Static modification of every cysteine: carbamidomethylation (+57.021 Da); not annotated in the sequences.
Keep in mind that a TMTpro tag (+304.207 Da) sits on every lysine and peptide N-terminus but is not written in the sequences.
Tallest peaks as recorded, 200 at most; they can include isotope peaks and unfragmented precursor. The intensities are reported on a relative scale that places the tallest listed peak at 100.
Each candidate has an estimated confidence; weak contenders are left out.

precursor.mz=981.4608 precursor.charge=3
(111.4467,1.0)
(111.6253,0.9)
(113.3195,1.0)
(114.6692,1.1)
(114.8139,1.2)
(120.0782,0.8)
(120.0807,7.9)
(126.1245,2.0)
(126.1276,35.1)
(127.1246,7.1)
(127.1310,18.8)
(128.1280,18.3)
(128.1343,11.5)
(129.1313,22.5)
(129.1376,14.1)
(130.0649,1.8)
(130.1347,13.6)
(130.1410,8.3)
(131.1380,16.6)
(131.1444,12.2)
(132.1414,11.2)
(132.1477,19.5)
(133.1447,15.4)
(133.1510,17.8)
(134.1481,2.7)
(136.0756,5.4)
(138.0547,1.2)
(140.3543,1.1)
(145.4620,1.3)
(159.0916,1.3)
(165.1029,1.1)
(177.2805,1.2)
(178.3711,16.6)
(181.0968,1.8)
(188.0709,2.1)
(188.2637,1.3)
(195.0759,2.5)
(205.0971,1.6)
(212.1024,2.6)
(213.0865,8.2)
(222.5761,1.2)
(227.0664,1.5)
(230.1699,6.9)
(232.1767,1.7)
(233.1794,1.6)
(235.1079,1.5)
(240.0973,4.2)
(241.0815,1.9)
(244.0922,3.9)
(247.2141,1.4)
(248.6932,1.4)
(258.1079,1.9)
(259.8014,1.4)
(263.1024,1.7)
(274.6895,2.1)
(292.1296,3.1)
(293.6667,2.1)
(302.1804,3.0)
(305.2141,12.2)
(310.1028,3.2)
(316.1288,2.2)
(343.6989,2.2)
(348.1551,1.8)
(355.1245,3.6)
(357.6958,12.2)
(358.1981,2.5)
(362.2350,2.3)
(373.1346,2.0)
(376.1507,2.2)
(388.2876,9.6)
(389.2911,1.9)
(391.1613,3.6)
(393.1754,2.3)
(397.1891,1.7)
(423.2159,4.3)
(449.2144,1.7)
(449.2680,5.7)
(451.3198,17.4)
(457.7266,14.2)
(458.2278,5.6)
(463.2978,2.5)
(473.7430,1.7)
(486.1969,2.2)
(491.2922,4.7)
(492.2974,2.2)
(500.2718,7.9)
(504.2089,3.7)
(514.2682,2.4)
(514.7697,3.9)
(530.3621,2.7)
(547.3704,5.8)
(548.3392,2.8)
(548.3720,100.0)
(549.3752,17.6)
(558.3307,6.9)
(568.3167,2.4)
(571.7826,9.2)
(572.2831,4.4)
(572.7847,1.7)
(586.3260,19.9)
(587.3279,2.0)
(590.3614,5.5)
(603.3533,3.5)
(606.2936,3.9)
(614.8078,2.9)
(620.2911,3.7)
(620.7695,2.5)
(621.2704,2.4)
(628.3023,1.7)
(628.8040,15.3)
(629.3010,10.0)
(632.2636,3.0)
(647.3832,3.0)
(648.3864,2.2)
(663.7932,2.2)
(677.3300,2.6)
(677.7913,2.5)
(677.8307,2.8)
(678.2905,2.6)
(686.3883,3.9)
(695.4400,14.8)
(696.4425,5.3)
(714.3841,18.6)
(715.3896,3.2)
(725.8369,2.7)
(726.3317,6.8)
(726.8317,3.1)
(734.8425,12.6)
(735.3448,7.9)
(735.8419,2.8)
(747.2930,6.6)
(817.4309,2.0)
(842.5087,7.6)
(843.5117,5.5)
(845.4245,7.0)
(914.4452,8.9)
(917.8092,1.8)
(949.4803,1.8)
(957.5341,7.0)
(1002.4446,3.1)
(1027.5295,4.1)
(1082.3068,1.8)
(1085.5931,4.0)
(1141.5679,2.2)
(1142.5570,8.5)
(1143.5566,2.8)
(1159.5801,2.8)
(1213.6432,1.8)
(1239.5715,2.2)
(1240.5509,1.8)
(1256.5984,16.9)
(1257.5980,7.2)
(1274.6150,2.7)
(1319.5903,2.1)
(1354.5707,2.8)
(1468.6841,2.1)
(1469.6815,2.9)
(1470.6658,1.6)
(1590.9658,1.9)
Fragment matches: imm(F) at 120.0807; reporter ion at 126.1245; reporter ion at 126.1276; reporter ion at 127.1246; reporter ion at 127.1310; reporter ion at 128.1280; reporter ion at 128.1343; reporter ion at 129.1313; reporter ion at 129.1376; reporter ion at 130.1347; reporter ion at 130.1410; reporter ion at 131.1380; reporter ion at 131.1444; reporter ion at 132.1414; reporter ion at 132.1477; reporter ion at 133.1447; reporter ion at 133.1510; reporter ion at 134.1481; imm(Y) at 136.0756; int NP at 212.1024; int PD at 213.0865; int DF-CO at 235.1079; int QD at 244.0922; int DF at 263.1024; y2++ at 274.6895; int YQ at 292.1296; b3++ at 293.6667; whole tag at 305.2141; b4++ at 357.6958; b4++ isotope at 358.1981; b1+ at 362.2350; int PDY at 376.1507; int QDF at 391.1613; b5++ at 423.2159; b2+ at 449.2680; y1+ at 451.3198; b6-H3PO4++ at 457.7266; b6-H3PO4++ isotope at 458.2278; int PDYQ at 504.2089; b7-H3PO4++ at 514.2682; y2-H2O+ at 530.3621; y2+ at 548.3720; y2+ isotope at 549.3752; a3+ at 558.3307; b3-H2O+ at 568.3167; b8-H3PO4++ at 571.7826; b8-H3PO4++ isotope at 572.2831; b8-H3PO4++ 2nd isotope at 572.7847; b3+ at 586.3260; b3+ isotope at 587.3279; b8++ at 620.7695; b8++ isotope at 621.2704; b9-H3PO4++ at 628.8040; b9-H3PO4++ isotope at 629.3010; int PDYQQ at 632.2636; b10-H3PO4++ at 677.3300; b9++ at 677.7913; b10-H3PO4++ isotope at 677.8307; b9++ isotope at 678.2905; a4+ at 686.3883; y3+ at 695.4400; y3+ isotope at 696.4425; b4+ at 714.3841; b4+ isotope at 715.3896; b11-H3PO4++ at 734.8425; b11-H3PO4++ isotope at 735.3448; b11-H3PO4++ 2nd isotope at 735.8419; int PDYQQD at 747.2930; a5+ at 817.4309; y4+ at 842.5087; y4+ isotope at 843.5117; b5+ at 845.4245; b6-H3PO4+ at 914.4452; y5+ at 957.5341; b7-H3PO4+ at 1027.5295; y6+ at 1085.5931; b8-H3PO4+ at 1142.5570; b8-H3PO4+ isotope at 1143.5566; y7+ at 1213.6432; b9-H3PO4+ at 1256.5984; b9-H3PO4+ isotope at 1257.5980; b9+ at 1354.5707; b11-H3PO4+ at 1468.6841; b11-H3PO4+ isotope at 1469.6815
Putative IDs: {"GSHQMS(+79.97)LDNPDYQQDFFPK": "99%"}
Modifications: phosphorylation on S6
Monoisotopic mass: 2941.3603 Da
Error: +0.1 ppm
Share of listed intensity explained: 79%
Backbone bonds with an ion: 14 of 18
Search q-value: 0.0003
Source protein: Epidermal growth factor receptor (Egfr, Q01279)
Location: 1161-1179
Neutral mass: 2941.361 Da
Residues whose order the peaks leave open: S6-D8, P10-Y12

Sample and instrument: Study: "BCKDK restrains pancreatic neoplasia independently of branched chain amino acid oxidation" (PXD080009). The material is from Mus musculus. Conditions of this sample: material: pancreas tissue; extract: phosphopeptide enrichment (Fe-NTA). Proteins were digested with trypsin. Spectra were acquired by HCD fragmentation; the instrument was Orbitrap Fusion Lumos.